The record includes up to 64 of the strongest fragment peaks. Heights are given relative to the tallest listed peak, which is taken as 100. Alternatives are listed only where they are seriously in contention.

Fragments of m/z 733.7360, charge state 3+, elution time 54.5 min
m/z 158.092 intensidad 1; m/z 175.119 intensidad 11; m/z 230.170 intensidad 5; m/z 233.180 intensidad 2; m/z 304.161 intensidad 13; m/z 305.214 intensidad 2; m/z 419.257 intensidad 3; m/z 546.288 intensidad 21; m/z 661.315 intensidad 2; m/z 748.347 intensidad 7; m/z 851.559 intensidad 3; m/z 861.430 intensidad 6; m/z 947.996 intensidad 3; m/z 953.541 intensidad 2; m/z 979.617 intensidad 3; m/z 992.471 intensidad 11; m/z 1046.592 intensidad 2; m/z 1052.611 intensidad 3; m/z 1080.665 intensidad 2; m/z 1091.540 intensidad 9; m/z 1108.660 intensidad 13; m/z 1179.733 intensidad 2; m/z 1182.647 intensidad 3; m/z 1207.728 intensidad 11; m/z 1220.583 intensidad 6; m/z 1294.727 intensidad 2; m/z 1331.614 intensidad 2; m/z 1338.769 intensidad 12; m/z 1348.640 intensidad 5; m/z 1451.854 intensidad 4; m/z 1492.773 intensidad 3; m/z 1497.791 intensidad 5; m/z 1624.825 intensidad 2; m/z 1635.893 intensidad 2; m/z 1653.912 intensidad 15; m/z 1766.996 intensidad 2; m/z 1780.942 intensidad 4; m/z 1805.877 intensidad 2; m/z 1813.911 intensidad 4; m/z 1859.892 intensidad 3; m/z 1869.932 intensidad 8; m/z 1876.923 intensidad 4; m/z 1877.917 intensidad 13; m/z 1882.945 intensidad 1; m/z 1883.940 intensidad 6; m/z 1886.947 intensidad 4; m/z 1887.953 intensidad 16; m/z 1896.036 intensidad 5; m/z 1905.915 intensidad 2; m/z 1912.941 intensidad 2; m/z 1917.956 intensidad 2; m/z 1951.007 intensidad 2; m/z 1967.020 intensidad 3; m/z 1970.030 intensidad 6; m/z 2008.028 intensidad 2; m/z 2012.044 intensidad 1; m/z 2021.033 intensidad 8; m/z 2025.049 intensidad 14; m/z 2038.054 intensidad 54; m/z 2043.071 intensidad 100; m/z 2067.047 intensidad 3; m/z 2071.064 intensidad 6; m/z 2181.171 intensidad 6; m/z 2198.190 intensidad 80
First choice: (+304.21)-NK(+304.21)QEVMISDLEER
Chance of being right: 99%
Modified residues: a TMTpro tag on the N-terminus and a TMTpro tag on K2
Calculated mass: 2198.1862 Da
Matched intensity: 32%
Cleavages seen: 12 of 12
Source protein: Myosin-10 (Myh10, Q9JLT0)
Labelled peaks:
m/z 158.092 intensidad 1 y1-NH3; m/z 175.119 intensidad 11 y1; m/z 230.170 intensidad 5 ?; m/z 233.180 intensidad 2 ?; m/z 304.161 intensidad 13 y2; m/z 305.214 intensidad 2 intact tag; m/z 419.257 intensidad 3 b1; m/z 546.288 intensidad 21 y4; m/z 661.315 intensidad 2 y5; m/z 748.347 intensidad 7 y6; m/z 851.559 intensidad 3 b2; m/z 861.430 intensidad 6 y7; m/z 947.996 intensidad 3 ?; m/z 953.541 intensidad 2 ?; m/z 979.617 intensidad 3 b3; m/z 992.471 intensidad 11 y8; m/z 1046.592 intensidad 2 ?; m/z 1052.611 intensidad 3 ?; m/z 1080.665 intensidad 2 a4; m/z 1091.540 intensidad 9 y9; m/z 1108.660 intensidad 13 b4; m/z 1179.733 intensidad 2 a5; m/z 1182.647 intensidad 3 ?; m/z 1207.728 intensidad 11 b5; m/z 1220.583 intensidad 6 y10; m/z 1294.727 intensidad 2 ?; m/z 1331.614 intensidad 2 y11-NH3; m/z 1338.769 intensidad 12 b6; m/z 1348.640 intensidad 5 y11; m/z 1451.854 intensidad 4 b7; m/z 1492.773 intensidad 3 ?; m/z 1497.791 intensidad 5 ?; m/z 1624.825 intensidad 2 ?; m/z 1635.893 intensidad 2 b9-H2O; m/z 1653.912 intensidad 15 b9; m/z 1766.996 intensidad 2 b10; m/z 1780.942 intensidad 4 y12; m/z 1805.877 intensidad 2 ?; m/z 1813.911 intensidad 4 ?; m/z 1859.892 intensidad 3 ?; m/z 1869.932 intensidad 8 ?; m/z 1876.923 intensidad 4 ?; m/z 1877.917 intensidad 13 ?; m/z 1882.945 intensidad 1 ?; m/z 1883.940 intensidad 6 ?; m/z 1886.947 intensidad 4 ?; m/z 1887.953 intensidad 16 ?; m/z 1896.036 intensidad 5 b11; m/z 1905.915 intensidad 2 ?; m/z 1912.941 intensidad 2 ?; m/z 1917.956 intensidad 2 ?; m/z 1951.007 intensidad 2 ?; m/z 1967.020 intensidad 3 ?; m/z 1970.030 intensidad 6 ?; m/z 2008.028 intensidad 2 ?; m/z 2012.044 intensidad 1 ?; m/z 2021.033 intensidad 8 ?; m/z 2025.049 intensidad 14 ?; m/z 2038.054 intensidad 54 ?; m/z 2043.071 intensidad 100 ?; m/z 2067.047 intensidad 3 ?; m/z 2071.064 intensidad 6 ?; m/z 2181.171 intensidad 6 ?; m/z 2198.190 intensidad 80 ?

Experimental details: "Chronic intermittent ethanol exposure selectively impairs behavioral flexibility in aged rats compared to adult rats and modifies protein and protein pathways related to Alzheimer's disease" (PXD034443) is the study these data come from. The analysed material came from Rattus norvegicus. Experimental condition: material: hippocampus; time: young adult (8 weeks old at start); tmt mix: ethanol gavage and water gavage rats; fraction: 21. The digestion used trypsin. Source instrument: Q Exactive HF.